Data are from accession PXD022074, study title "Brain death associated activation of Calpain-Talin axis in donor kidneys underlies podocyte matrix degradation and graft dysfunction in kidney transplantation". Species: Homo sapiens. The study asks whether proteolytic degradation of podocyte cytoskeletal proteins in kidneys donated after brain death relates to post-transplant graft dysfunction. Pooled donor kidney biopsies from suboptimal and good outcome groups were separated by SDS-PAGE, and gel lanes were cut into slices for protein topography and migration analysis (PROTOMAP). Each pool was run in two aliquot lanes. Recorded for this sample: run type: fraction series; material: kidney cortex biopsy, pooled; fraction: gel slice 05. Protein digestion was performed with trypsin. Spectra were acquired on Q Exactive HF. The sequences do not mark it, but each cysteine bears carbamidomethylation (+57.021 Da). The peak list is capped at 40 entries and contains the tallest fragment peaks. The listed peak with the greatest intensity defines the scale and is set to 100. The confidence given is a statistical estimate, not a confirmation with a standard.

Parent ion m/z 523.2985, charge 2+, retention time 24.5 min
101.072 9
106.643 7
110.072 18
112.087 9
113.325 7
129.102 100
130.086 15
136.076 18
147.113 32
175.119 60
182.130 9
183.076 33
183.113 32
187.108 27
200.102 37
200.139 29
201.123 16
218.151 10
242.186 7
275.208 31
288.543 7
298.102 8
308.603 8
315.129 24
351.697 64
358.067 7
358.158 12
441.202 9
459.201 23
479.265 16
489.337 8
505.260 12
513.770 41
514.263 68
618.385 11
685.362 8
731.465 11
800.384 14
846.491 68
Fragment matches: 147.11 (y1); 275.21 (y2); 489.34 (y4); 618.39 (y5); 731.47 (y6); 846.49 (y7); 200.10 (b2); 315.13 (b3); 129.10 (y1-18); 130.09 (y1-17); 479.27 (y8-17^2); 183.08 (b2-17); 298.10 (b3-17); 358.16 (int(DIE)); 101.07 (immonium Q)
Top candidate: AQDIETLKK, 99%
PTMs: none; Formula: C45H80N12O16; Mass error: +0.9 ppm; Matched intensity: 45%; Backbone bonds with an ion: 6 of 8; Organism: Homo sapiens; Precursor neutral mass: 1044.582 Da; Order not fixed by the main ion series: A1-Q2, T6-L7